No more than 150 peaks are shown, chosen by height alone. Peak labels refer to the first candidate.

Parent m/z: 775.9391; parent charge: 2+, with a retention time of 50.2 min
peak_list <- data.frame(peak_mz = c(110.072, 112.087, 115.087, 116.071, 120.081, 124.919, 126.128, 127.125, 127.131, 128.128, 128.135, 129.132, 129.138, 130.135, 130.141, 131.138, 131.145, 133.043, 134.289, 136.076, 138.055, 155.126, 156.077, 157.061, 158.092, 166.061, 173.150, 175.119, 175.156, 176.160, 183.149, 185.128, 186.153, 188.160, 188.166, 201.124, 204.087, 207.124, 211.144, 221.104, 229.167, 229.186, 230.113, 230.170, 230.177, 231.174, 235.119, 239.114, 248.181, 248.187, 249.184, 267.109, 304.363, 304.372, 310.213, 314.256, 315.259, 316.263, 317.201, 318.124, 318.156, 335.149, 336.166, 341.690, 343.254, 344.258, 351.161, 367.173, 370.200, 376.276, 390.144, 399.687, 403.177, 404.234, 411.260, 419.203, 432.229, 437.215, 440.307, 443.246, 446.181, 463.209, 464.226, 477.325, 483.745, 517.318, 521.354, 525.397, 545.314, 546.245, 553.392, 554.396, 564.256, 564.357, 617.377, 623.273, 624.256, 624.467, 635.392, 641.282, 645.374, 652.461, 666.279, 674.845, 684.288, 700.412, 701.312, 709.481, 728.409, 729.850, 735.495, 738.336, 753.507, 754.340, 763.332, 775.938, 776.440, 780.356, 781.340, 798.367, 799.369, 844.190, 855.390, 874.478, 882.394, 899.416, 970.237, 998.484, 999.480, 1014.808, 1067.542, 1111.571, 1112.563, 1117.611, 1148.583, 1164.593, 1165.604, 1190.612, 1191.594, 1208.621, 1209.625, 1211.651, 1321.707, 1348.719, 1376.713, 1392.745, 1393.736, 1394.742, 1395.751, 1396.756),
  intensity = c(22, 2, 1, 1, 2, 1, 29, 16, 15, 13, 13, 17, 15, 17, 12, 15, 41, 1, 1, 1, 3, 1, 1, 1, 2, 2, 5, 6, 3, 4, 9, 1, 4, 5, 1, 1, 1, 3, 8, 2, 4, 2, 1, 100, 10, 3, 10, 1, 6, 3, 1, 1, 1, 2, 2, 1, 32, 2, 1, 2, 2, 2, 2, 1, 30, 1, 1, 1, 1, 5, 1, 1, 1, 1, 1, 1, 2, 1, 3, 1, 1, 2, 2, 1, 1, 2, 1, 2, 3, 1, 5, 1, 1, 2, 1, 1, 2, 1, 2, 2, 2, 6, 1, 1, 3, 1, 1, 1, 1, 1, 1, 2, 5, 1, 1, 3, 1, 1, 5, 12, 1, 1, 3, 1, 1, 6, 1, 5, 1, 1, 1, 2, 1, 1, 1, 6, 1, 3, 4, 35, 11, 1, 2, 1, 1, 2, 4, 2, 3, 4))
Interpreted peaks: 175.119 is y1; 335.149 is y2; 463.209 is y3; 564.256 is y4; 701.312 is y5; 351.161 is y5++; 798.367 is y6; 399.687 is y6++; 899.416 is y7; 998.484 is y8; 1111.571 is y9; 1208.621 is y10; 343.254 is b1; 440.307 is b2; 553.392 is b3; 652.461 is b4; 753.507 is b5; 158.092 is y1-NH3; 318.124 is y2-NH3; 446.181 is y3-NH3; 546.245 is y4-H2O; 684.288 is y5-NH3; 780.356 is y6-H2O; 781.340 is y6-NH3; 882.394 is y7-NH3; 1190.612 is y10-H2O; 1191.594 is y10-NH3; 735.495 is b5-H2O; 315.259 is a1; 525.397 is a3; 624.467 is a4; 775.938 is precursor++; 183.149 is internal PL-CO; 201.124 is internal VT; 207.124 is internal PH-CO; 211.144 is internal PL; 221.104 is internal HT-H2O; 230.113 is internal TQ; 235.119 is internal PH; 239.114 is internal HT; 310.213 is internal PLV; 318.156 is internal TPH-H2O; 336.166 is internal TPH; 367.173 is internal HTQ; 390.144 is internal TQC(+57.02); 411.260 is internal PLVT; 437.215 is internal TPHT; 464.226 is internal PHTQ; 624.256 is internal PHTQC(+57.02); 645.374 is internal PLVTPH; 110.072 is immonium H; 112.087 is immonium R-NH3; 133.043 is immonium C(cam); 230.170 is intact tag; 126.128 is reporter ion; 127.125 is reporter ion; 127.131 is reporter ion; 128.128 is reporter ion; 128.135 is reporter ion; 129.132 is reporter ion; 129.138 is reporter ion; 130.135 is reporter ion; 130.141 is reporter ion; 131.138 is reporter ion; 131.145 is reporter ion; 231.174 is intact tag isotope; 316.263 is a1 isotope; 344.258 is b1 isotope; 554.396 is b3 isotope; 776.440 is precursor++ isotope; 799.369 is y6 isotope; 999.480 is y8 isotope; 1209.625 is y10 isotope
Leading candidate: (+229.16)-LPLVTPHTQC(+57.02)R
Probability correct: 0.99
Modified residues: a TMT 6/10/11-plex tag on the N-terminus and carbamidomethylation on C10; Chemical formula: C65[13C]4H116N19[15N]O18S; Monoisotopic mass: 1549.8602 Da; Precursor mass error: +2.2 ppm; Explained intensity: 80%; Protein: 26S proteasome regulatory subunit 4 (PSMC1, P62191); Residues: 49-59; Protein's organism: Homo sapiens

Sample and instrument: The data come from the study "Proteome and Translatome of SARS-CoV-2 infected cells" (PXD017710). The sample was obtained from Homo sapiens. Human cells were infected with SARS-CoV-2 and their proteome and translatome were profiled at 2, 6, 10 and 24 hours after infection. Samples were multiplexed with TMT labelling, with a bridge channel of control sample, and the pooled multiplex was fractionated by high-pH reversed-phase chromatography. The sample: run type: fraction series; material: cells; fraction: 8. Enzyme used for proteolysis: trypsin. Acquisition details: instrument Q Exactive HF, fragmentation HCD.